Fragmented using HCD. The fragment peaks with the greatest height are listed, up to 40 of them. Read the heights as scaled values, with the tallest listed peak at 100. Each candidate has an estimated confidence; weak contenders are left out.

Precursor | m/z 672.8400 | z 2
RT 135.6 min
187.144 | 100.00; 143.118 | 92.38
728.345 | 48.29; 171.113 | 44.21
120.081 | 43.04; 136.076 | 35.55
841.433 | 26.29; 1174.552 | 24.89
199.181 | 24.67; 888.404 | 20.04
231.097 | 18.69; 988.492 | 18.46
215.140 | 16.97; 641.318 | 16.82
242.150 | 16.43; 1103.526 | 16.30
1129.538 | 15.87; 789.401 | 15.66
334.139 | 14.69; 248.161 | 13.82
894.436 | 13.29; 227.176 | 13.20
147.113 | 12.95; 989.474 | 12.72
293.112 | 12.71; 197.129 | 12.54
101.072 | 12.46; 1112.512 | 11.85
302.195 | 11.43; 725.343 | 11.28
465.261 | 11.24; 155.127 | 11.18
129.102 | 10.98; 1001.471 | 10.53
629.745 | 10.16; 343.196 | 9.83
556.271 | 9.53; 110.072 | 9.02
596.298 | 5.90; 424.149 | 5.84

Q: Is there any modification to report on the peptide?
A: Reportable modification: yes; deamidation on Q10.

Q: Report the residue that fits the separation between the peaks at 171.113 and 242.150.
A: A difference of 71.037 is observed; it matches alanine (A), residue mass 71.037.

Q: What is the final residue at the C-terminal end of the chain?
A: Lysine (K).

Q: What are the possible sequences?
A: GIADFLSTYQ[Deamidated]TK
Probability: 0.99

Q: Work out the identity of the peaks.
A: 120.081: F immonium; 129.102: y1-H2O; 136.076: Y immonium; 143.118: a2; 147.113: y1; 171.113: b2; 231.097: int. Q[Deamidated]T; 242.150: b3; 248.161: y2; 293.112: int. YQ[Deamidated]; 334.139: int. ADF; 641.318: y5; 728.345: y6; 841.433: y7; 988.492: y8; 1103.526: y9; 1174.552: y10

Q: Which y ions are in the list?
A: y1, y2, y5, y6, y7, y8, y9 and y10.

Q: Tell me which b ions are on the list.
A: b2 and b3.